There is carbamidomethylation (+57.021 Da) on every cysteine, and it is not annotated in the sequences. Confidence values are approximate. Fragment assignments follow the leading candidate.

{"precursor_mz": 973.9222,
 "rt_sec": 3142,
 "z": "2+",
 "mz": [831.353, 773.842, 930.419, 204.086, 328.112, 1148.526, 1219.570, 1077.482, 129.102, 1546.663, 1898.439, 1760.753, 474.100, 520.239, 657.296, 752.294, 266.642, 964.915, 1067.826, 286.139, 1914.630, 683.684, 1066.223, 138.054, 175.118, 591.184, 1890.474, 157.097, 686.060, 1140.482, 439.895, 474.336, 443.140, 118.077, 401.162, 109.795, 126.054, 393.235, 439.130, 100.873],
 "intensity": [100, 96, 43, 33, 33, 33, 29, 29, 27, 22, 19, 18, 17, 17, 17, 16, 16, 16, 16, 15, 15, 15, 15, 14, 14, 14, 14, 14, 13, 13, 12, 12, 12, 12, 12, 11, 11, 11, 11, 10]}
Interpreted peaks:
mz,ion
175.118,y1 +R
520.239,y4 +DET
657.296,y5 +H
831.353,y7 +SS
930.419,y8 +V
1077.482,y9 +F
1148.526,y10 +A
1219.570,y11 +A
1546.663,y14 +PDD
773.842,y14²⁺
157.097,b2 +GV
286.139,b3 +E
401.162,b4 +D
129.102,a2
964.915,prec-H2O²⁺
328.112,internal-DPD
443.140,internal-DPDD
Peptide matches:
1) GVEDPDDAAFVSSHDETR (prob. 0.99)
Modified residues: none
Elemental formula: C80H119N23O34
Theoretical neutral mass: 1945.8290 Da
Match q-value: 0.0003
Measured neutral mass: 1945.830 Da
Stretches of unproven order: G1-V2, P5-D7, D15-T17

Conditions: Sample source (organism): Marchantia polymorpha. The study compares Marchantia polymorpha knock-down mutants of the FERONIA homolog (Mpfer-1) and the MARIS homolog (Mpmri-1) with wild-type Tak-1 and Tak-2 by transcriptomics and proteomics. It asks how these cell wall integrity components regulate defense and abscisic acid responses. Sample conditions: run type: fraction series; material: thallus with rhizoids; pooled conditions: Tak-1, Tak-2, Mpfer-1, Mpmri-1; extract: strong cation exchange fractionation; fraction: SCX fraction 6. Proteins were subjected to digestion with trypsin. Acquisition details: instrument Q Exactive Plus, fragmentation HCD.